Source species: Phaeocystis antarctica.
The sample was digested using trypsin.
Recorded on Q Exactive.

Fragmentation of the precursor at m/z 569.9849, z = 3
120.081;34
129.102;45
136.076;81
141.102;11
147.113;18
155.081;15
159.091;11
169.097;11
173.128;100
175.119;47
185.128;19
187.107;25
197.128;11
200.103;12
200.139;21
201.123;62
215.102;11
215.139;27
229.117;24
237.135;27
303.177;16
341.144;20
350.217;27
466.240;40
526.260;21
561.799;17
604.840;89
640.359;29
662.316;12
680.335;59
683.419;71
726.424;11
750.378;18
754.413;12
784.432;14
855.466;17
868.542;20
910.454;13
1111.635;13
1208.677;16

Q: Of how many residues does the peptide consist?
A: 17 residues.

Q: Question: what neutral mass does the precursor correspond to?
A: 1706.933 Da, where the mass equals 3 times (m/z − 1.00728).

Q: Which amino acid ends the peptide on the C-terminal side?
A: Arginine (R).

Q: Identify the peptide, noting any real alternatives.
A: TVVEAPGGEGKPAIQVR, very high, 99%

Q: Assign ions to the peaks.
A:
a2	173.128
y12^2+	604.840
y6	683.419
b2	201.123
y1	175.119
y13^2+	640.359
internal-VE	229.117
internal-PGGEGK	526.260
y8	868.542
internal-PGGE	341.144
internal-AI	185.128
y12	1208.677
internal-PG	155.081
y15^2+	754.413
internal-AP-CO	141.102
internal-AP	169.097

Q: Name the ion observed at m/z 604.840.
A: m/z 604.840 is y12^2+: the last 12 residues (PGGEGKPAIQVR), charge 2+.

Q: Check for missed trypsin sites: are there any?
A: No.

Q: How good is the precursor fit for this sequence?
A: The calculated value is m/z 569.9845, and the resulting error is +0.8 ppm.